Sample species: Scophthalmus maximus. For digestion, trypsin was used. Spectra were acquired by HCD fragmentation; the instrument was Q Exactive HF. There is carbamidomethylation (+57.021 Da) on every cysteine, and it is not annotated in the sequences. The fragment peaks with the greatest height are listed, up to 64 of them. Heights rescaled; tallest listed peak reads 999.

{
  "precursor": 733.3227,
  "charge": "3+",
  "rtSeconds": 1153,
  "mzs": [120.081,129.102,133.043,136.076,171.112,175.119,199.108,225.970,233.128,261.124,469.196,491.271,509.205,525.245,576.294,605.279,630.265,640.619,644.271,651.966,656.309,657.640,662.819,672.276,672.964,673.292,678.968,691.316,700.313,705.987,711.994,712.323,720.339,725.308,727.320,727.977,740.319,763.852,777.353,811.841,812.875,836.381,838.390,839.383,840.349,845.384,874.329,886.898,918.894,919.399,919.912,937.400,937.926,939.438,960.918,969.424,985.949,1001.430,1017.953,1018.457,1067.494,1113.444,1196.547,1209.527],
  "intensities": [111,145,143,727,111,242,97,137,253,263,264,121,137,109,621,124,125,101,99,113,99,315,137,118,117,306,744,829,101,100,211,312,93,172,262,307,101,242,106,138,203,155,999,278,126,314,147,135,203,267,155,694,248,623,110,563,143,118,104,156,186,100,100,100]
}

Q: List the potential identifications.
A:
1. YPTM(ox)YSDKEQTFN(deam)CIQR [99%]

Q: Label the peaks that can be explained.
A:
- 120.081: Imm-F
- 133.043: Imm-C(cam)
- 136.076: Imm-Y
- 171.112: int. PT-CO
- 175.119: y(1)
- 199.108: int. PT
- 233.128: a(2)
- 261.124: b(2)
- 509.205: b(4)
- 525.245: y(8)-H2O++
- 576.294: y(4)
- 630.265: b(10)++
- 662.819: y(10)++
- 672.276: b(5)
- 678.968: y(16)+++
- 691.316: y(5)
- 711.994: p-CH4SO+++
- 712.323: p-CH4SO+++ isotope
- 720.339: y(11)++
- 727.320: p-H2O+++
- 763.852: y(12)++
- 811.841: b(13)++
- 836.381: y(13)-H2O++
- 838.390: y(6)
- 845.384: y(13)++
- 874.329: b(7)
- 886.898: y(14)-CH4SO++
- 918.894: y(14)++
- 919.399: y(14)++ isotope
- 939.438: y(7)
- 960.918: y(15)-NH3++
- 969.424: y(15)++
- 985.949: y(16)-CH4SO++
- 1017.953: y(16)++
- 1018.457: y(16)++ isotope
- 1067.494: y(8)
- 1113.444: b(9)-H2O
- 1196.547: y(9)